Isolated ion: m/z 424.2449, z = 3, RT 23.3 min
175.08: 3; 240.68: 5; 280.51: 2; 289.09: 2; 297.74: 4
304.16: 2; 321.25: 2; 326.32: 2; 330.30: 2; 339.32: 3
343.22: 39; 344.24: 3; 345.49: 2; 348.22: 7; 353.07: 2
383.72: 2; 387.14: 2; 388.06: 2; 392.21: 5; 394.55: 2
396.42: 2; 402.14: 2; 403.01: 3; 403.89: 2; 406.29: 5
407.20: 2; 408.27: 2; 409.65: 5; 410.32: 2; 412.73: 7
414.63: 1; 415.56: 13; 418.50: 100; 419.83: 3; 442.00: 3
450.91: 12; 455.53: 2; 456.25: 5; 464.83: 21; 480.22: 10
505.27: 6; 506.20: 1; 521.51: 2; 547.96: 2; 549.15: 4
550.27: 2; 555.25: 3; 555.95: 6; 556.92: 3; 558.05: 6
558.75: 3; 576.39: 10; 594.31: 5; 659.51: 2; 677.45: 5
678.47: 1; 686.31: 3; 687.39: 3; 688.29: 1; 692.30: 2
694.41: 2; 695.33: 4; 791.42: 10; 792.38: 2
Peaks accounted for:
  175.08 y1
  343.22 y3
  480.22 y4
  240.68 y4++
  594.31 y5
  297.74 y5++
  695.33 y6
  348.22 y6++
  383.72 y7++
  392.21 b1
  505.27 b2
  576.39 b3
  677.45 b4
  791.42 b5
  464.83 b6++
  418.50 prec-H2O+++
  506.20 b2 isotope
  678.47 b4 isotope
  792.38 b5 isotope
Sequence: [TMTpro]-SLATNHPAR
Confidence in the match: 99%
Modified residues: a TMTpro tag on the N-terminus | Mass error: +1.1 ppm | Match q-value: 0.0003 | Source protein: Rho GTPase-activating protein 31 (ARHGAP31, Q2M1Z3) | Residues: 257-265 | Organism: Homo sapiens | Precursor neutral mass: 1269.713 Da | Order not fixed by the main ion series: P7-A8

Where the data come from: Organism of origin: Homo sapiens. Conditions of this sample: strain: neuroblastoma cell line expressing inducible ALK-BirA*; material: cells; extract: streptavidin pull-down of biotinylated proteins. Enzyme used for proteolysis: trypsin. MS instrument: Orbitrap Fusion Lumos | fragmentation: CID. Low-resolution MS/MS; allow 0.5 m/z on fragment masses.